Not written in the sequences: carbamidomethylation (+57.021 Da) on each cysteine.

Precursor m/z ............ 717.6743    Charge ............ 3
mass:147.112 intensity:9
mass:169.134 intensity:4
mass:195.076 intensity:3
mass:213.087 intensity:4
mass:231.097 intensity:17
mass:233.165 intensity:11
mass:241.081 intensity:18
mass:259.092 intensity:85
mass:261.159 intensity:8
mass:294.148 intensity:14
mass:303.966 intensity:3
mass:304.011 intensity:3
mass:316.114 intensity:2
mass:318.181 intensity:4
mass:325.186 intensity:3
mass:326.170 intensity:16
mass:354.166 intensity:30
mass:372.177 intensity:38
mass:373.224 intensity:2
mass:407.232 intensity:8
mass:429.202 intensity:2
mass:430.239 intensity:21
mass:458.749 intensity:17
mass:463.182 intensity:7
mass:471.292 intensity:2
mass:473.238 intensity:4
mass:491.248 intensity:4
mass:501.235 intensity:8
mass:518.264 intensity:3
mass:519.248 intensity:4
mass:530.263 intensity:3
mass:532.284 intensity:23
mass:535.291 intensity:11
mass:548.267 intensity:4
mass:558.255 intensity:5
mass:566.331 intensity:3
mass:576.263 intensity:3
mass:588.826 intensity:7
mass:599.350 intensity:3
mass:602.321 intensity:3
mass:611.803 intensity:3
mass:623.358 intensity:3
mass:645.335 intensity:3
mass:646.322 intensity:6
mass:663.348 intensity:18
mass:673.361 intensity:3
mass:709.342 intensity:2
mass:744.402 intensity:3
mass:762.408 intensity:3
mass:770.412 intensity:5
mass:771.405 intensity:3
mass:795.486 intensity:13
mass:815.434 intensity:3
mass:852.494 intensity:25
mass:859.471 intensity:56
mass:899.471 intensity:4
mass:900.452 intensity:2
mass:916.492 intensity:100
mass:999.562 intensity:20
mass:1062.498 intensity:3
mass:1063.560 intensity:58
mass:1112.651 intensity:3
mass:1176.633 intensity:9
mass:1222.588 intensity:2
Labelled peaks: 602.321: y5 | 673.361: y6 | 744.402: y7 | 815.434: y8
Possible sequences:
  GEAFSGFSSPNPSAAAAAQEVR (confidence 0.60)
Likely also present: EEIFGPVQQIM[Oxidation]K (2+, m/z 717.87): 147.112: y1 | 259.092: b2 | 294.148: y2 | 372.177: b3 | 407.232: y3 | 519.248: b4 | 535.291: y4 | 576.263: b5 | 663.348: y5 | 859.471: y7 | 900.452: b8 | 916.492: y8 | 1063.560: y9

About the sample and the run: The analysed material came from Bos taurus. Sample details: material: testes parenchyma. Digested with trypsin. These are HCD spectra acquired on Q Exactive.